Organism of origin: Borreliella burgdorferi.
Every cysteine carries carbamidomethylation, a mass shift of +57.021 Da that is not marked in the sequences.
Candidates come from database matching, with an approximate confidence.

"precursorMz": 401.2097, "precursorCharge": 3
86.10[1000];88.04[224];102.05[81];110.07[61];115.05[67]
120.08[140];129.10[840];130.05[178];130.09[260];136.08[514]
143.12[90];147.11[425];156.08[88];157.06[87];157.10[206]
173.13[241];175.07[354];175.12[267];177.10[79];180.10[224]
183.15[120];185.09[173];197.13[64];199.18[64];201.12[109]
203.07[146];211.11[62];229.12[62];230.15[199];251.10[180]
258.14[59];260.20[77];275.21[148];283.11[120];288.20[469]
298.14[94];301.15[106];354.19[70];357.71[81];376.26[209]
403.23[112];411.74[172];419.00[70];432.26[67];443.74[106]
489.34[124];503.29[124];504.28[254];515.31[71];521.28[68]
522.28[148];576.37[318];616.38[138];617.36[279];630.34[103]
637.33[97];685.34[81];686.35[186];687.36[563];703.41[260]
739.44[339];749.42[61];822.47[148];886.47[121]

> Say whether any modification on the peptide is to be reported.
Yes, the peptide bears oxidation on M4.

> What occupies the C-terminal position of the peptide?
Lysine (K).

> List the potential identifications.
1. DSLM[Oxidation]YSLTKK, probability 99%

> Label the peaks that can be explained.
imm(L/I) 86.10
y(1)-H2O+ 129.10
imm(Y) 136.08
y(1)+ 147.11
a(2)+ 175.07
y(6)+ 739.44
y(5)+ 576.37
y(1)-NH3+ 130.09
a(1)+ 88.04
y(3)+ 376.26
y(7)-CH4SO++ 411.74
y(2)+ 275.21
y(7)-CH4SO+ 822.47
b(2)+ 203.07
y(4)+ 489.34
y(7)+ 886.47
y(7)++ 443.74
b(3)-H2O+ 298.14

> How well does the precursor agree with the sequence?
Since the calculated m/z is 401.2093, the error works out to +1.0 ppm.

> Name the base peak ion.
mz=86.10; ion=imm(L/I); description=the immonium ion of leucine or isoleucine

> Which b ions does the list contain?
b2.